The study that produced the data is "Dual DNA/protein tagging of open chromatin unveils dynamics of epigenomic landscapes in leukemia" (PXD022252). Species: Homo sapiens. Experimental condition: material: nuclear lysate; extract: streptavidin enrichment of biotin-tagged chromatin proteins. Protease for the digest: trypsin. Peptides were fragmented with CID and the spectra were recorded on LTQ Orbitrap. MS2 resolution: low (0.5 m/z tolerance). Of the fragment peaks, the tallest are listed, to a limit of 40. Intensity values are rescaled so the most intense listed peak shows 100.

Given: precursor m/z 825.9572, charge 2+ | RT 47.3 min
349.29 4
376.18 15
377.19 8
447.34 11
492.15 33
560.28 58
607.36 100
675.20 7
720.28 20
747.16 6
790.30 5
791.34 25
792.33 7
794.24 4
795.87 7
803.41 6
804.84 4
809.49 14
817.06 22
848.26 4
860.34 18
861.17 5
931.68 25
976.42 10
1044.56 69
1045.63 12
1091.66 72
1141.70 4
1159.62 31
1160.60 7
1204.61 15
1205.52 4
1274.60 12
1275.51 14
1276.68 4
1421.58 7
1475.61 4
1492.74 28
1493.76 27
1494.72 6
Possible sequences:
- (tmt)-FDDIAGQDLAK(tmt): high
Backbone bonds with an ion: 10 of 10
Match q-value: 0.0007
Protein: Spastin (SPAST, Q9UBP0)
Protein positions: 341-351
Taxon: Homo sapiens
Order taken from the database: none
Identified fragments: 349.29: a1, 376.18: y1, 377.19: b1, 447.34: y2, 492.15: b2, 560.28: y3, 607.36: b3, 720.28: b4, 791.34: b5, 792.33: b5 isotope, 803.41: y5, 817.06: precursor-H2O^2+, 848.26: b6, 860.34: y6, 861.17: y6 isotope, 976.42: b7, 1044.56: y8, 1045.63: y8 isotope, 1141.70: y9-H2O, 1159.62: y9, 1160.60: y9 isotope, 1204.61: b9, 1205.52: b9 isotope, 1274.60: y10, 1275.51: b10, 1276.68: b10 isotope